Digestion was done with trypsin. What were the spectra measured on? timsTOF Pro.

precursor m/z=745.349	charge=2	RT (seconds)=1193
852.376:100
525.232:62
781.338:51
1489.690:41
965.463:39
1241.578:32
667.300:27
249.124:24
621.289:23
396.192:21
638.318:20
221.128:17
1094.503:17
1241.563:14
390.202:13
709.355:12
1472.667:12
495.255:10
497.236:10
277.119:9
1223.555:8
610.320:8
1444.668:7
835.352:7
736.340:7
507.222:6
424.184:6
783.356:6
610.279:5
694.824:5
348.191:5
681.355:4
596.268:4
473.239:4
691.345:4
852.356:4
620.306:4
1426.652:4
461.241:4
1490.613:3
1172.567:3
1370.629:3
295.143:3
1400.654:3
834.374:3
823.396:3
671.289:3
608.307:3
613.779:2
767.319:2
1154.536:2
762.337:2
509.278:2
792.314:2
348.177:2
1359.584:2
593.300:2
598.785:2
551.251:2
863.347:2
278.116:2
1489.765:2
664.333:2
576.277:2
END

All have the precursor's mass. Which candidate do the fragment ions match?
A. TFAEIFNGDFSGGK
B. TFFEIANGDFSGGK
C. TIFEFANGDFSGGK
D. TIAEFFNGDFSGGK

Candidate B, TFFEIANGDFSGGK.

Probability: 99%
Fragment annotation: 221.128 [a2], 249.124 [b2], 277.119 [int FE], 295.143 [int FF], 348.191 [y4], 390.202 [int FEI], 396.192 [b3], 424.184 [int FFE], 495.255 [y5], 497.236 [a4], 507.222 [b4-H2O], 525.232 [b4], 610.279 [y6], 610.320 [a5], 620.306 [b5-H2O], 621.289 [y12 2+], 638.318 [b5], 667.300 [y7], 681.355 [a6], 691.345 [b6-H2O], 694.824 [y13 2+], 709.355 [b6], 736.340 [precursor-H2O 2+], 781.338 [y8], 823.396 [b7], 834.374 [y9-H2O], 835.352 [y9-NH3], 852.376 [y9], 965.463 [y10], 1094.503 [y11], 1223.555 [y12-H2O], 1241.578 [y12], 1370.629 [y13-H2O], 1489.690 [precursor]